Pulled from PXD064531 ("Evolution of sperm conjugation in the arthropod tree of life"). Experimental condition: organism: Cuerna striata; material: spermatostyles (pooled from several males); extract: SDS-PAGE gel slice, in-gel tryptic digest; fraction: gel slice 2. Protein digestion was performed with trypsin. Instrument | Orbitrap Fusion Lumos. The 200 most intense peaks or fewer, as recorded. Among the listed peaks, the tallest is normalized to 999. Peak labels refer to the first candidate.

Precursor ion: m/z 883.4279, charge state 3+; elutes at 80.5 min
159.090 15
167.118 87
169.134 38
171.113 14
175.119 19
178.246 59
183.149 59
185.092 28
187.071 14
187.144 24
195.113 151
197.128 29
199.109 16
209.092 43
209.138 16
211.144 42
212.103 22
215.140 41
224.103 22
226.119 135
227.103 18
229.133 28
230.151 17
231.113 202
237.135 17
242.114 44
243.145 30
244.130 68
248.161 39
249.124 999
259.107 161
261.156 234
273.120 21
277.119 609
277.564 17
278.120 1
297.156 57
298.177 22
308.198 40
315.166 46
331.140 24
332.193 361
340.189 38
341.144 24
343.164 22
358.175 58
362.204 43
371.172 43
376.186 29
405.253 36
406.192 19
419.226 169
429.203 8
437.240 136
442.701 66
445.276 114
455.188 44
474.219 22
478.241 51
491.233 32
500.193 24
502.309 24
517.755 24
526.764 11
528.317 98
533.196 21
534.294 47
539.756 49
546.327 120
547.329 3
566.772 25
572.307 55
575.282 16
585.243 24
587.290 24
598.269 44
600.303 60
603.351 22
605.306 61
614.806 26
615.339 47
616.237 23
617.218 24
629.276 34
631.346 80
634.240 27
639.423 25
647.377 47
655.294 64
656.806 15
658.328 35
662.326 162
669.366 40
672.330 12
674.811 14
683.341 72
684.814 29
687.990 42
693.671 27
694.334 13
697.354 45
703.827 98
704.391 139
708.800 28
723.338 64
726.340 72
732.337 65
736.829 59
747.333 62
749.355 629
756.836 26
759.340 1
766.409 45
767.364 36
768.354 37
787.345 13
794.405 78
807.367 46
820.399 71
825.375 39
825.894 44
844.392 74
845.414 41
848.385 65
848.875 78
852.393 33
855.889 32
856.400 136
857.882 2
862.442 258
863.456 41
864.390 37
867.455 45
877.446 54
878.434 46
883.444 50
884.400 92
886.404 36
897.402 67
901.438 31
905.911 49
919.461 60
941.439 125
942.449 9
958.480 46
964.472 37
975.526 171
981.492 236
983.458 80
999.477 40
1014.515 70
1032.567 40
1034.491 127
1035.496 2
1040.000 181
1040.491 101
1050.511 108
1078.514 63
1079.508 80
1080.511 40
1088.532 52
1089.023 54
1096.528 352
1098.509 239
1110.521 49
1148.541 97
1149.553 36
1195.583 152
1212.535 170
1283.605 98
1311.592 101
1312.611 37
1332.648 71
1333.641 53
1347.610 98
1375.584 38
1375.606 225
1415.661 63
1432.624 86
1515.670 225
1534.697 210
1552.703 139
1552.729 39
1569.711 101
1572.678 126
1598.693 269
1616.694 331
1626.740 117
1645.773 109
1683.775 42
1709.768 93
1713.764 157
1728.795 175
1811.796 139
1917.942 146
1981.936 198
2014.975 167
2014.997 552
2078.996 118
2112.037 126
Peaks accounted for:
243.145,y_2-H2O
244.130,y_2-NH3
249.124,a_2
259.107,b_2-H2O
261.156,y_2
277.119,b_2
278.120,b_2 iso1
308.198,int. PPI
315.166,y_3-NH3
332.193,y_3
340.189,int. PIE
358.175,b_3-H2O
376.186,b_3
405.253,int. PPPI
437.240,int. PPIE
445.276,y_4
528.317,y_5-H2O
534.294,int. PPPIE
539.756,y_10-H2O^2
546.327,y_5
547.329,y_5 iso1
600.303,int. PPIEY
631.346,int. PPPPIE
647.377,y_6
658.328,y_12-NH3^2
697.354,int. PPPIEY
704.391,y_7
787.345,int. PIEYM(ox)H
825.375,b_14-H2O^2
867.455,y_8
886.404,y_15^2
964.472,y_9-NH3
981.492,y_9
1040.000,y_18^2
1078.514,y_10-H2O
1079.508,y_10-NH3
1080.511,y_10-NH3 iso1
1088.532,y_19^2
1096.528,y_10
1195.583,y_11
1332.648,y_12
1333.641,y_12 iso1
1552.729,b_13
1917.942,y_17-CH4SO
1981.936,y_17
2014.997,y_18-CH4SO
2078.996,y_18
2112.037,y_19-CH4SO
Best match: EFVPPPPIEYM(ox)HVDNYGTTIANK [firm]
Modifications: oxidation on M11 | Calculated mass: 2647.2628 Da | Mass error: -0.4 ppm | Intensity explained: 38% | Backbone bonds with an ion: 17 of 22 | Residues the ladder does not order: E1-F2, P7-I8, E9-M11, N22-K23